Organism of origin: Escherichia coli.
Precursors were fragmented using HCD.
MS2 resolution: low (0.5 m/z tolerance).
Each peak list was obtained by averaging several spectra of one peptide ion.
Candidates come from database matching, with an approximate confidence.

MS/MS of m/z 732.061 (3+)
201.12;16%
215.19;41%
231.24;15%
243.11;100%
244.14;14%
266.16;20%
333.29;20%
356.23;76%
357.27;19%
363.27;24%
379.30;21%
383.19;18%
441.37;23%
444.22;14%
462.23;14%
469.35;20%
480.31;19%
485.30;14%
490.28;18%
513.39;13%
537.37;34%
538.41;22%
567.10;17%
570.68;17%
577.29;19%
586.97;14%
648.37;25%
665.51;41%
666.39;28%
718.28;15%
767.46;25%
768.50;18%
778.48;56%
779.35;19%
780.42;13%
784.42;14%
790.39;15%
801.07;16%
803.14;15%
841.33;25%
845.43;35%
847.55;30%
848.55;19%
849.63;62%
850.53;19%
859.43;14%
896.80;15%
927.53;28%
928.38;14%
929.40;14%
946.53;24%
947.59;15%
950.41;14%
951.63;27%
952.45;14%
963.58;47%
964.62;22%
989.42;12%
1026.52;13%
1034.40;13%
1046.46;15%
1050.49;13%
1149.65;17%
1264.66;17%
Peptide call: IELISSSEADWNALQSAL(+6.02)LK
Certainty: 99%
Elemental formula: C91[13C]6H158N24O33
Theoretical neutral mass: 2193.1624 Da
Intensity explained: 48%
Protein's organism: Escherichia coli
Residues whose order the peaks leave open: I1-E2, S5-E8, S16-A17, L18-K20
Labelled peaks:
a2 215.19
b2 243.11
y6^2 333.29
b3 356.23
b3 13C 357.27
y3 379.30
b4 469.35
y5 537.37
y6-NH3 648.37
y6 665.51
y7 778.48
y7 13C 779.35
y8 849.63
y8 13C 850.53
b8 859.43
y9-NH3 946.53
y9-NH3 13C 947.59
y9 963.58
y9 13C 964.62
y10 1149.65
y11 1264.66